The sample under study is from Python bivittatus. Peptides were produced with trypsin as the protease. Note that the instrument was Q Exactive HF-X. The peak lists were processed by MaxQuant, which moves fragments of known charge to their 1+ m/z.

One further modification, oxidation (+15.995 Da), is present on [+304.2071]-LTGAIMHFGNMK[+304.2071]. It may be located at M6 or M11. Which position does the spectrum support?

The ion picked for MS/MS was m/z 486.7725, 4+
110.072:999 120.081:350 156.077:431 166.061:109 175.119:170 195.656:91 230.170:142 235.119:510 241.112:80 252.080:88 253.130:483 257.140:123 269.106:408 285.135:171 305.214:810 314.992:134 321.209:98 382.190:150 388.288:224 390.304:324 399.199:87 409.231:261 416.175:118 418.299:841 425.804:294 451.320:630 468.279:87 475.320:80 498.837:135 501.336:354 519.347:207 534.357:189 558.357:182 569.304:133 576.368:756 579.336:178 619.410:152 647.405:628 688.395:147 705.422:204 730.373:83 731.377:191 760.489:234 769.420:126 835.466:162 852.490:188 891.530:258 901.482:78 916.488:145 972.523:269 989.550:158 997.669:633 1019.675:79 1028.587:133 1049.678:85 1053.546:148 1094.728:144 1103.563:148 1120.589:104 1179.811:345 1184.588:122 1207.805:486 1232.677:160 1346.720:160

The peptide is [+304.2071]-LTGAIMHFGNM[+15.9949]K[+304.2071]; the site is M11. Ion evidence (b6 at 891.530, b9 at 1232.677 and b10 at 1346.720) fits M11, not M6.

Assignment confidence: confident, 98%
Interpreted peaks: 451.320 y1, 769.420 y4, 916.488 y5, 1053.546 y6, 1184.588 y7, 418.299 b1, 519.347 b2, 576.368 b3, 647.405 b4, 760.489 b5, 891.530 b6, 1028.587 b7, 1232.677 b9, 1346.720 b10, 534.357 y2-64, 705.422 y4-64, 852.490 y5-64, 989.550 y6-64, 1120.589 y7-64, 501.336 b2-18, 558.357 b3-18, 390.304 a1, 619.410 a4, 241.112 int MH-28, 257.140 int HF-28, 269.106 int MH, 285.135 int HF, 382.190 int IMH, 416.175 int MHF, 110.072 imm H, 120.081 imm F, 305.214 whole tag